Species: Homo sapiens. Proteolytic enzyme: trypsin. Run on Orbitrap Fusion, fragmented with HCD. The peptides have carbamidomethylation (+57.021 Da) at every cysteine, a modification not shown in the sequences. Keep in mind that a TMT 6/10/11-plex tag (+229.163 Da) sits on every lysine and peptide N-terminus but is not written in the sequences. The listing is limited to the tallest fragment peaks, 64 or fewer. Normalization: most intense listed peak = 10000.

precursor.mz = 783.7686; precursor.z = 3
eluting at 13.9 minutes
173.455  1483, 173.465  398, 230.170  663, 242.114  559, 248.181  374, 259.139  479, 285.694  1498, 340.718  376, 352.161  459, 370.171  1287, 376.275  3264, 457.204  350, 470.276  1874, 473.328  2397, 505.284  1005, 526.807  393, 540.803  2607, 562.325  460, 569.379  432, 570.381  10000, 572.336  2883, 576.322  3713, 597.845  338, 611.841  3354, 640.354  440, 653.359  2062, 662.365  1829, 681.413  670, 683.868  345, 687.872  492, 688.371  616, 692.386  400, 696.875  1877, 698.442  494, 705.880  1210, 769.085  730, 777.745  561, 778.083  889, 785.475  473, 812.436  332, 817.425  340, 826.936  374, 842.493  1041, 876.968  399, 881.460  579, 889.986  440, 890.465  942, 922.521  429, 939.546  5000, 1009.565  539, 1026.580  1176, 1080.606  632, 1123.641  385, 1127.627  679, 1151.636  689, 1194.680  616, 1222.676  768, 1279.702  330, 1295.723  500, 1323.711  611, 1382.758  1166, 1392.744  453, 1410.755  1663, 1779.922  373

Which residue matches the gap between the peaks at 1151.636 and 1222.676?
The gap amounts to 71.040; the matching residue is alanine (A) at residue mass 71.037.

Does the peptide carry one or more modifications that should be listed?
No reportable modification.

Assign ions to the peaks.
376.275 y1 +K
473.328 y2 +P
570.381 y3 +P
285.694 y3 2+
698.442 y4 +Q
785.475 y5 +S
842.493 y6 +G
939.546 y7 +P
470.276 y7 2+
1026.580 y8 +S
1127.627 y9 +T
572.336 b3 +ARD
1009.565 b8
505.284 b8 2+
1080.606 b9 +A
540.803 b9 2+
1151.636 b10 +A
576.322 b10 2+
1222.676 b11 +A
611.841 b11 2+
1323.711 b12 +T
662.365 b12 2+
1410.755 b13 +S
705.880 b13 2+
1779.922 b17
890.465 b17 2+
681.413 y4-NH3
922.521 y7-NH3
653.359 b12-H2O 2+
1392.744 b13-H2O
696.875 b13-H2O 2+
817.425 b16-H2O 2+
881.460 b17-H2O 2+
1123.641 a10
1194.680 a11
1295.723 a12
1382.758 a13
242.114 int(SPG)
370.171 int(PGSQ)
230.170 cleaved tag

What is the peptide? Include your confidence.
ARDPPATAAAATSPGSQPPK
P(correct): 99%
Close rivals: nothing close